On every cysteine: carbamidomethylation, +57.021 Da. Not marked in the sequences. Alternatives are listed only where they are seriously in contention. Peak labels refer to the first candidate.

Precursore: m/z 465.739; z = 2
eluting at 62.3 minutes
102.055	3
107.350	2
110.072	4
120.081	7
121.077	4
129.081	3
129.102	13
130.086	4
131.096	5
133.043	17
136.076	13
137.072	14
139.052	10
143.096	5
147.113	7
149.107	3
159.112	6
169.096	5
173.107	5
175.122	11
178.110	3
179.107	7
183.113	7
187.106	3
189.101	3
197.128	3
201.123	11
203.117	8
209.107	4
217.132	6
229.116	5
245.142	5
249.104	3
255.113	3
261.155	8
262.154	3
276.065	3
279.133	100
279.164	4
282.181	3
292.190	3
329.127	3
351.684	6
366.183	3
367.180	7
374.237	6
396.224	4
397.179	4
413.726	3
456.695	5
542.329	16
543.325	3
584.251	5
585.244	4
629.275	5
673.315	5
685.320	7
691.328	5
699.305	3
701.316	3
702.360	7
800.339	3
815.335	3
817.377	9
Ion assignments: {"y1": 147.113, "y2": 261.155, "y3": 374.237, "y5": 542.329, "y6": 702.360, "y6^2+": 351.684, "y7": 817.377, "b2": 229.116, "y1-18": 129.102, "y1-17": 130.086, "a2": 201.123, "Imm-C(cam)": 133.043}
Match: LDCPAINK, high
Modified residues: only the fixed ones; Formula: C39H67N11O13S; Intensity explained: 24%; Backbone bonds with an ion: 6 of 7; Neutral mass: 929.463 Da; Residues the ladder does not order: P4-A5

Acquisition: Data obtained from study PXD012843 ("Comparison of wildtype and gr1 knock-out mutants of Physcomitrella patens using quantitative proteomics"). The origin of the sample is Physcomitrium patens. 15N metabolic labelling of protonema, mill homogenisation, SDS extraction, FASP tryptic digestion; nanoLC C18 50 cm gradient on Q Exactive Plus, positive mode, top-12 HCD data-dependent acquisition. Experimental condition: material: protonema; treatment: high light; time: 1 h; mixed genotypes: wild type background (plastid roGFP2 sensor line) and gr1 knockout. Proteolysis: trypsin. The technique used to fragment the peptides was HCD.